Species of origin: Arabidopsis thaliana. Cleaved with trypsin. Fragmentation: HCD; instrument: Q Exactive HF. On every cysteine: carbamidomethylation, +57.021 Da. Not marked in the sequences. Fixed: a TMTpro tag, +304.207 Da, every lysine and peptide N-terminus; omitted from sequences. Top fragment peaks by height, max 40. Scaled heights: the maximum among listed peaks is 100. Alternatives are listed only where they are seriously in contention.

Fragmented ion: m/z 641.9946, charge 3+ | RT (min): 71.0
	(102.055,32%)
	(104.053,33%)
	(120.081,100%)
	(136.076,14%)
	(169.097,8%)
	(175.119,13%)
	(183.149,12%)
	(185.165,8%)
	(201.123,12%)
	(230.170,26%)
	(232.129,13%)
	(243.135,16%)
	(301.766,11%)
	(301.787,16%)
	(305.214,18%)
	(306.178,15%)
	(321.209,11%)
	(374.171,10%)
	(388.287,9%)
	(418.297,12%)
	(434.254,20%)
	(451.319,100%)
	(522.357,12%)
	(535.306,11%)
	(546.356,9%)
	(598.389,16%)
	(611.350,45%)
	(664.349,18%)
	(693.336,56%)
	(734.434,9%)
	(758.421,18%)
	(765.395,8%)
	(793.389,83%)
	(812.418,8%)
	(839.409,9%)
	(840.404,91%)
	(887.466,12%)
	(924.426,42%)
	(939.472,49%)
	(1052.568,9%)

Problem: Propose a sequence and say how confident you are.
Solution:
- ETEEMLEFCK, probability 0.99

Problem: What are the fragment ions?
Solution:
Imm-E: 102.06
Imm-M: 104.05
Imm-F: 120.08
int(LE): 243.14
intact tag: 305.21
y2++: 306.18
int(EML): 374.17
b1+: 434.25
y1+: 451.32
b2+: 535.31
y2+: 611.35
b3+: 664.35
y3+: 758.42
a4+: 765.40
b4+: 793.39
y4+: 887.47
b5+: 924.43

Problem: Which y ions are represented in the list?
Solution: y1, y2, y3 and y4.

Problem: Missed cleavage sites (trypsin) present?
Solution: No site was missed.

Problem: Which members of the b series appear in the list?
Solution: b1, b2, b3, b4 and b5.

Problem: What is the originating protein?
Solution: Cinnamyl alcohol dehydrogenase 5 (CAD5, O49482), residues 305 to 314.